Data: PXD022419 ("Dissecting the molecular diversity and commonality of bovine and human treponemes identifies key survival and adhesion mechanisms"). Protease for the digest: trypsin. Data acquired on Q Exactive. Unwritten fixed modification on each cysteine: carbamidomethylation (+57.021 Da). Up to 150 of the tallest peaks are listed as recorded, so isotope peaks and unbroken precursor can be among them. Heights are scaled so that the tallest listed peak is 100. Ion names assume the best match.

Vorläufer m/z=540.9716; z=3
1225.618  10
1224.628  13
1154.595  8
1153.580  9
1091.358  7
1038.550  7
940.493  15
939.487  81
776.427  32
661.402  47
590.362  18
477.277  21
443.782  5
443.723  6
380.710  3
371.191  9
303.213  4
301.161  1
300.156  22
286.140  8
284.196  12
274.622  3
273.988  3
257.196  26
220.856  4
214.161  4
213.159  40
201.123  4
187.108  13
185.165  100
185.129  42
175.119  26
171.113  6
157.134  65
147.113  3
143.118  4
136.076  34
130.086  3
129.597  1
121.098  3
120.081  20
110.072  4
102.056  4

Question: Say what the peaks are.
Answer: 175.119 (y1 +R), 303.213 (y2 +K), 477.277 (y4 +SS), 590.362 (y5 +L), 661.402 (y6 +A), 776.427 (y7 +D), 939.487 (y8 +Y), 1038.550 (y9 +V), 1153.580 (y10 +D), 1224.628 (y11 +A), 213.159 (b2 +IV), 284.196 (b3 +A), 185.165 (a2), 143.118 (internal VA-CO), 157.134 (internal AL-CO), 171.113 (internal VA), 185.129 (internal AL), 201.123 (internal LS), 286.140 (internal ADV), 300.156 (internal LAD), 371.191 (internal ALAD), 136.076 (immonium Y), 214.161 (b2 M+1), 301.161 (internal LAD M+1), 940.493 (y8 M+1)

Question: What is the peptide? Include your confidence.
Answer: IVALADVYDALSSKR, probability 0.99